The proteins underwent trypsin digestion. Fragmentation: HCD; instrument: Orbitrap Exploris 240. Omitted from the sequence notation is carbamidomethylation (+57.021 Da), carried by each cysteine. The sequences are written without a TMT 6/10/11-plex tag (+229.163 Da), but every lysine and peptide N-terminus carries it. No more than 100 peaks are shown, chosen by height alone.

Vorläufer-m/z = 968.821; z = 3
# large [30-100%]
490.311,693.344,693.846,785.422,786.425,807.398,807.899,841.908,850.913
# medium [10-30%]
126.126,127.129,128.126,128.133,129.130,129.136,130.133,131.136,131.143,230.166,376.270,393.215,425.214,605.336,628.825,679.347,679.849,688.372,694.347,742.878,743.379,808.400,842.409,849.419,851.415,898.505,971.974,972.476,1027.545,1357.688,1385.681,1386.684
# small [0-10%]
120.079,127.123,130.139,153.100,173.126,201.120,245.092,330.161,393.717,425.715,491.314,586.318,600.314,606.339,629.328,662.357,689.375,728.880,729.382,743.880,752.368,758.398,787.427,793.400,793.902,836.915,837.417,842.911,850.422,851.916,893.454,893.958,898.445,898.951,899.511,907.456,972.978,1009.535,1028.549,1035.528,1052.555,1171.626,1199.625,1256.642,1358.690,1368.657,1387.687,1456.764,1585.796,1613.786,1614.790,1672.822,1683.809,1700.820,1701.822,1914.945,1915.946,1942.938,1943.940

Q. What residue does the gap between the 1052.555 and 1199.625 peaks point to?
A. Gap: 147.070 | Match: phenylalanine (F) | Residue mass: 147.068

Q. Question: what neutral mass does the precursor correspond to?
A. 2903.441 Da, obtained as 3 × (m/z − 1.00728).

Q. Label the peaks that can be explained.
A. imm F = 120.079; tag reporter = 126.126; tag reporter = 127.123; tag reporter = 127.129; tag reporter = 128.126; tag reporter = 128.133; tag reporter = 129.130; tag reporter = 129.136; tag reporter = 130.133; tag reporter = 130.139; tag reporter = 131.136; tag reporter = 131.143; internal-SI-CO = 173.126; internal-SI = 201.120; tag ion = 230.166; internal-PM(+15.99) = 245.092; internal-ESI = 330.161; y1 = 376.270; y5-CH4SO^2 = 393.215; y5-CH4SO^2 iso1 = 393.717; y5^2 = 425.214; y5^2 iso1 = 425.715; y2 = 490.311; y2 iso1 = 491.314; b8^2 = 600.314; y3 = 605.336; y3 iso1 = 606.339; b9^2 = 628.825; b9^2 iso1 = 629.328; y4-CH4SO = 688.372; y4-CH4SO iso1 = 689.375; b10^2 = 693.344; b10^2 iso1 = 693.846; b10^2 iso2 = 694.347; b11^2 = 742.878; b11^2 iso1 = 743.379; b11^2 iso2 = 743.880; y4 = 752.368; y5-CH4SO = 785.422; y5-CH4SO iso1 = 786.425; y5-CH4SO iso2 = 787.427; b12^2 = 807.398; b12^2 iso1 = 807.899; b12^2 iso2 = 808.400; b13-H2O^2 = 841.908; b13-H2O^2 iso1 = 842.409; b13-H2O^2 iso2 = 842.911; y5 = 849.419; y5 iso1 = 850.422; b13^2 = 850.913; b13^2 iso1 = 851.415; b13^2 iso2 = 851.916; b14-H2O^2 = 898.445; y6-CH4SO = 898.505; b14-H2O^2 iso1 = 898.951; y6-CH4SO iso1 = 899.511; b14^2 = 907.456; b15^2 = 971.974; b15^2 iso1 = 972.476; b15^2 iso2 = 972.978; y7-CH4SO = 1027.545; y7-CH4SO iso1 = 1028.549; b7-NH3 = 1035.528; b7 = 1052.555; a8 = 1171.626; b8 = 1199.625; b9 = 1256.642; a10 = 1357.688; a10 iso1 = 1358.690; b10-NH3 = 1368.657; b10 = 1385.681; b10 iso1 = 1386.684; b10 iso2 = 1387.687; a12 = 1585.796; b12 = 1613.786; b12 iso1 = 1614.790; a13 = 1672.822; b13 = 1700.820; b13 iso1 = 1701.822; a15 = 1914.945; a15 iso1 = 1915.946; b15 = 1942.938; b15 iso1 = 1943.940

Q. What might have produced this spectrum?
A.
1) IREYFGGFGEVESIELPM(+15.99)DNK (very strong)